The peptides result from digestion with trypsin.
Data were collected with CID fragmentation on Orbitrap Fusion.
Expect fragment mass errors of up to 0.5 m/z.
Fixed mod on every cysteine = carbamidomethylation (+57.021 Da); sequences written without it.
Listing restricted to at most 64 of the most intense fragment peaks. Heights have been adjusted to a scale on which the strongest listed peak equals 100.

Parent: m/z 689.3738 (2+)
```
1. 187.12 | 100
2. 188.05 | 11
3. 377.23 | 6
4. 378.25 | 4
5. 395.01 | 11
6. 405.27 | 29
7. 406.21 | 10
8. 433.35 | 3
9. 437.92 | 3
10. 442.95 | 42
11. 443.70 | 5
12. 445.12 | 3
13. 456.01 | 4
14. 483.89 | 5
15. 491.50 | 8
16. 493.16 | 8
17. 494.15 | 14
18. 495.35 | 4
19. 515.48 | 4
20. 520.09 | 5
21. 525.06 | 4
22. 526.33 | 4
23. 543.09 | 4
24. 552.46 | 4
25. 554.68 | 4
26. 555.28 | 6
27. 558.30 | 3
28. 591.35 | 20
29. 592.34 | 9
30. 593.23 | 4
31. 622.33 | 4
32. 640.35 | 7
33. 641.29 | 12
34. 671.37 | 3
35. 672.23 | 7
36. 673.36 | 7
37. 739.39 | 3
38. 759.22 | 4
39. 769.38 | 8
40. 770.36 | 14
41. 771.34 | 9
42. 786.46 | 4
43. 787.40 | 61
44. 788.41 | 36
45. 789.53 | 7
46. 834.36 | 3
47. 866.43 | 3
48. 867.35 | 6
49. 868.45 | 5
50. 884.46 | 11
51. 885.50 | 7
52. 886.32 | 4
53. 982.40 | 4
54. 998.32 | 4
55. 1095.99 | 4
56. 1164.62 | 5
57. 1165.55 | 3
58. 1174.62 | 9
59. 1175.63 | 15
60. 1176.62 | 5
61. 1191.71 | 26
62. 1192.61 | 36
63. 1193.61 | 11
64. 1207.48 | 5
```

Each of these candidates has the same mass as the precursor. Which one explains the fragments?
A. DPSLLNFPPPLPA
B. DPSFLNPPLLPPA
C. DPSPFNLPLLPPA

Option A. Count the b and y ions that match: 9 for A, 5 for B and 6 for C.

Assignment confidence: 99%
Peaks accounted for: y2 187.12, y5 494.15, b5 526.33, y6 591.35, y6 13C 592.34, b6-H2O 622.33, b6 640.35, b7-H2O 769.38, b7-NH3 770.36, b7-NH3 13C 771.34, b7 787.40, b7 13C 788.41, b8-H2O 866.43, b8-NH3 867.35, b8 884.46, b8 13C 885.50, b11-NH3 1174.62, b11 1191.71